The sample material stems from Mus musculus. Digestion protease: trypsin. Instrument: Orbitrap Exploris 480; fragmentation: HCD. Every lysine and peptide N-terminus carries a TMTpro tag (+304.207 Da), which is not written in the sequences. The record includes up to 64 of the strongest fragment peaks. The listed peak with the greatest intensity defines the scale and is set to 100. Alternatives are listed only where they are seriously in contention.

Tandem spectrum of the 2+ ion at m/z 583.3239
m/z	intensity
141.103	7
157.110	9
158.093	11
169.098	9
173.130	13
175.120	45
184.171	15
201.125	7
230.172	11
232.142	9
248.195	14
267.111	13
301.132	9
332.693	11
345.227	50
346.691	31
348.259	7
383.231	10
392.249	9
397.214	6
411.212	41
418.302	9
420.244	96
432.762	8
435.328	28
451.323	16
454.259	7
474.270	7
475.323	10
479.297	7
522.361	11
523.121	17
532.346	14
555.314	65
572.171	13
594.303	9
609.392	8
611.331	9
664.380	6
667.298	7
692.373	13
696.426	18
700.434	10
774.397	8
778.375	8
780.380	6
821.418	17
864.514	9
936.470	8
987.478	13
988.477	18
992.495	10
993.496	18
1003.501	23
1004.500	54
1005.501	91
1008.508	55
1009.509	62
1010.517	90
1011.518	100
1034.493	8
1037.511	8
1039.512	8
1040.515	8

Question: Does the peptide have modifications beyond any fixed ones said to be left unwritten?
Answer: The answer is no.

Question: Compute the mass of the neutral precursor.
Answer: 1164.633 Da, where the mass equals 2 times (m/z − 1.00728).

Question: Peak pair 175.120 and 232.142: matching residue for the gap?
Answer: The separation is 57.022, consistent with glycine (G) at residue mass 57.021.

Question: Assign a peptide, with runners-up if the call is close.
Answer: {"SYHEIGR": "99%"}

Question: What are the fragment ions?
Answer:
mz,ion
175.12,y1
232.14,y2
345.23,y3
474.27,y4
611.33,y5
774.40,y6
392.25,b1
555.31,b2
692.37,b3
821.42,b4
411.21,b4++
157.11,y1-H2O
158.09,y1-NH3
594.30,y5-NH3
664.38,a3

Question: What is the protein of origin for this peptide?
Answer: Electrogenic sodium bicarbonate cotransporter 1 (Slc4a4, O88343), residues 336 to 342.